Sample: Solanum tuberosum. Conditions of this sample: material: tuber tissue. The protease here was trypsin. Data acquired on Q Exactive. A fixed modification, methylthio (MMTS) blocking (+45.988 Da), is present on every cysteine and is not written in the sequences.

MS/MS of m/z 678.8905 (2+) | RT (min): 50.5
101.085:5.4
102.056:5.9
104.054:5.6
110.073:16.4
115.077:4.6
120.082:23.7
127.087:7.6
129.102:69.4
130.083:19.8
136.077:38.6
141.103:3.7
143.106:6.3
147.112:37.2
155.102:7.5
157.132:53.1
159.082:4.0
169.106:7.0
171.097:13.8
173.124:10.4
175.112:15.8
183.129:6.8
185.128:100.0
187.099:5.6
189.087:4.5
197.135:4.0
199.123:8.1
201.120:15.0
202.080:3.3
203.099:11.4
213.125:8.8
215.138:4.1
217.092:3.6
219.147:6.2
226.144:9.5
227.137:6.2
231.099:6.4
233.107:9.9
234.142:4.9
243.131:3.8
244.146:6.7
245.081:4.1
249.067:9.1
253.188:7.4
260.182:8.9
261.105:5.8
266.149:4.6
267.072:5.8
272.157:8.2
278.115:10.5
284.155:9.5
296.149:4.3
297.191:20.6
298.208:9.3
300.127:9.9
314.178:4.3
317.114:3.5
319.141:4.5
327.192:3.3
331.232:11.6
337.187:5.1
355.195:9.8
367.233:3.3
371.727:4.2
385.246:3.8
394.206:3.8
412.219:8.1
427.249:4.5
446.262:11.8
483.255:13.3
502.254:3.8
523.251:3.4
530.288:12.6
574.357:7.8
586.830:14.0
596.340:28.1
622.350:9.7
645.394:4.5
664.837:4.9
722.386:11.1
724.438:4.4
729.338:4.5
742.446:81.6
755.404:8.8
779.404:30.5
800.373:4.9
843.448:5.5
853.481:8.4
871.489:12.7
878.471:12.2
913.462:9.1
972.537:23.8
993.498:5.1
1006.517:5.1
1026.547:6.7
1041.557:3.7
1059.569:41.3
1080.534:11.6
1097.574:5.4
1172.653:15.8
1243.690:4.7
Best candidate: IALSTEPAKDALK
Estimated probability: 0.99
Other candidates: none
Mods: none | Formula: C60H105N15O20 | Calculated monoisotopic mass: 1355.7660 Da | Precursor error: +0.3 ppm | Protein match: Sec16 Sec23-binding domain-containing protein (KY290_003952, A0ABQ7WUE0) | Species: Solanum tuberosum | Measured neutral mass: 1355.766 Da
Interpreted peaks: 102.056 (Imm-E), 129.102 (y(1)-H2O), 147.112 (y(1)), 157.132 (a(2)), 185.128 (b(2)), 189.087 (int ST), 231.099 (int TE), 297.191 (int PAK), 331.232 (y(3)), 367.233 (b(4)-H2O), 371.727 (y(7)²⁺), 385.246 (b(4)), 412.219 (int PAKD), 446.262 (y(4)), 483.255 (int PAKDA), 530.288 (y(10)²⁺), 574.357 (y(5)), 586.830 (y(11)²⁺), 596.340 (int PAKDAL), 622.350 (y(12)²⁺), 645.394 (y(6)), 724.438 (y(7)-H2O), 742.446 (y(7)), 853.481 (y(8)-H2O), 871.489 (y(8)), 972.537 (y(9)), 1026.547 (b(10)), 1041.557 (y(10)-H2O), 1059.569 (y(10)), 1172.653 (y(11)), 1243.690 (y(12))